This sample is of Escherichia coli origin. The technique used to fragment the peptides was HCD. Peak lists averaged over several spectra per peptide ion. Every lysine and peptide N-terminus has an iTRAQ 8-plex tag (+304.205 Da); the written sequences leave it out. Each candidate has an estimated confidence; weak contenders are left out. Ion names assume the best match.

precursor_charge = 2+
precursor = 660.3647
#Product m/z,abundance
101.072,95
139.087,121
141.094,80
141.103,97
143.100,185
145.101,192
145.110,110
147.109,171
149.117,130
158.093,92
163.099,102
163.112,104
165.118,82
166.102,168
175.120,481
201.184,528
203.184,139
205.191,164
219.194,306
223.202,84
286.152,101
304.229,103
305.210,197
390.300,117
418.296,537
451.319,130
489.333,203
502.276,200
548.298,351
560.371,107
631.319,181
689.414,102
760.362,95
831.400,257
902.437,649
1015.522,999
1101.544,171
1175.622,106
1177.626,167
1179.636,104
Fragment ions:
ion	m/z
immonium Q	101.072
y(1)-NH3	158.093
y(1)	175.120
y(2)-NH3	286.152
intact tag	305.210
a(1)	390.300
b(1)	418.296
b(2)	489.333
y(4)	502.276
b(3)	560.371
y(5)	631.319
b(4)	689.414
y(6)	760.362
y(7)	831.400
y(8)	902.437
ID: LAAEEQAQR
Posterior probability: 99%
Modifications: only the fixed ones
Molecular formula: C48[13C]7H94N17[15N]O19
Calculated mass: 1318.7148 Da
Explained intensity: 41%
Bond coverage: 6 of 8
Species: Escherichia coli
Residues the ladder does not order: Q6-Q8